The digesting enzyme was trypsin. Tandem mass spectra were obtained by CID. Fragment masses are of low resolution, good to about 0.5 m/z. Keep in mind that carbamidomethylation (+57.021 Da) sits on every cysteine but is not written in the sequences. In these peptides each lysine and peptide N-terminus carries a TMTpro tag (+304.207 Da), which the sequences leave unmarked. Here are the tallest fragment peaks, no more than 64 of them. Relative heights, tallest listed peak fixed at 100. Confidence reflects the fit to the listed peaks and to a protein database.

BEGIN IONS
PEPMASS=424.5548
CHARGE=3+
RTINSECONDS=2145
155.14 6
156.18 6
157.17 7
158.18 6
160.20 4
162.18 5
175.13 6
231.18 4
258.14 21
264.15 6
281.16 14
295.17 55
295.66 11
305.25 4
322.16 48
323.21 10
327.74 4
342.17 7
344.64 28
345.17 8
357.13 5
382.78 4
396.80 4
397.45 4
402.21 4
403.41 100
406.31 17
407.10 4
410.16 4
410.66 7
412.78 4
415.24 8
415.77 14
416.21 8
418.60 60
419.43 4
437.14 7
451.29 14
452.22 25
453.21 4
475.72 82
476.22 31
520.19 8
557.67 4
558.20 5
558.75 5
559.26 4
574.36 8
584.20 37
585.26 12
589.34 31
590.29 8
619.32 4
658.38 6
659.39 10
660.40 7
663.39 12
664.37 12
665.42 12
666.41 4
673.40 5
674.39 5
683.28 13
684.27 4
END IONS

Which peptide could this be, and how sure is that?
FHVFDM(ox)R
ID confidence: very high

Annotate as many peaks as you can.
  175.13 y1
  295.17 b2++
  322.16 y2
  342.17 y5++
  344.64 b3++
  410.66 y6++
  437.14 y3
  452.22 b1
  453.21 b1 13C
  475.72 b5++
  584.20 y4
  585.26 y4 13C
  589.34 b2
  590.29 b2 13C
  683.28 y5
  684.27 y5 13C

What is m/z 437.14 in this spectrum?
Identity of m/z 437.14: y3 - the last 3 residues (DMR), charge 1+.

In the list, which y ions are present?
y1, y2, y3, y4, y5 and y6.